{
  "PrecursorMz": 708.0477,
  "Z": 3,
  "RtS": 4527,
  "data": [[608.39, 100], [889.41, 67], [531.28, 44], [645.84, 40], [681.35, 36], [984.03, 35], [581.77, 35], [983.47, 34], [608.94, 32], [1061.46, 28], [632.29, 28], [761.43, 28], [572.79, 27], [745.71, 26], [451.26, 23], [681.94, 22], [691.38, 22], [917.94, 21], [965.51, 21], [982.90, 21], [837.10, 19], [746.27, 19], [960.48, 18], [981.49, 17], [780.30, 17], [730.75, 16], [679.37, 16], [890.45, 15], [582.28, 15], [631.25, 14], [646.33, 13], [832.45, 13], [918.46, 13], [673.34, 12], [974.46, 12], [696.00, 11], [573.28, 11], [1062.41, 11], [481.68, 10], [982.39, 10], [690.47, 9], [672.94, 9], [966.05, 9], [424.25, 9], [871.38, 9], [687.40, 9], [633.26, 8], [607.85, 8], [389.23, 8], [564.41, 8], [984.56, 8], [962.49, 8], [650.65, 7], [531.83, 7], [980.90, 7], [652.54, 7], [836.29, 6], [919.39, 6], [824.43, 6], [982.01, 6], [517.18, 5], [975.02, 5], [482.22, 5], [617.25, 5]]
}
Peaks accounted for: y3 (389.23), y4 (517.18), y5 (632.29), y6 (761.43), y7 (832.45), y8 (889.41), y9 (960.48), y10 (1061.46), y10 2+ (531.28), b7 (962.49), b9 2+ (581.77), b10 2+ (617.25), b11 2+ (645.84), b12 2+ (681.35), b16 2+ (917.94), b17 2+ (974.46), y8-H2O (871.38), b10-H2O 2+ (608.39), b17-H2O 2+ (965.51), y5 13C (633.26), y8 13C (890.45), y10 13C (1062.41)
Candidate: (tmtpro)-TLASVADVTAGAEDQTLR - 99%
Elemental formula: C83[13C]7H153N23[15N]2O33; Theoretical neutral mass: 2121.1238 Da; Mass error: -1.2 ppm; Share of listed intensity explained: 49%; Bonds covered: 11 of 17; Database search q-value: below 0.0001; Observed mass: 2121.121 Da; Order not fixed by the main ion series: T1-D7

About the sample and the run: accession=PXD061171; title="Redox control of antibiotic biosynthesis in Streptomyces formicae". The sample was taken from Streptomyces formicae. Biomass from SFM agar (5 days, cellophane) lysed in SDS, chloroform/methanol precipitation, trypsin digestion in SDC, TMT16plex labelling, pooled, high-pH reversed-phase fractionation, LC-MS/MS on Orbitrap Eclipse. The sample: material: whole-cell biomass; medium: SFM agar; time: 5 days growth. The protease used was trypsin. Spectra from Orbitrap Eclipse, fragmentation method CID. Fragment tolerance: 0.5 m/z.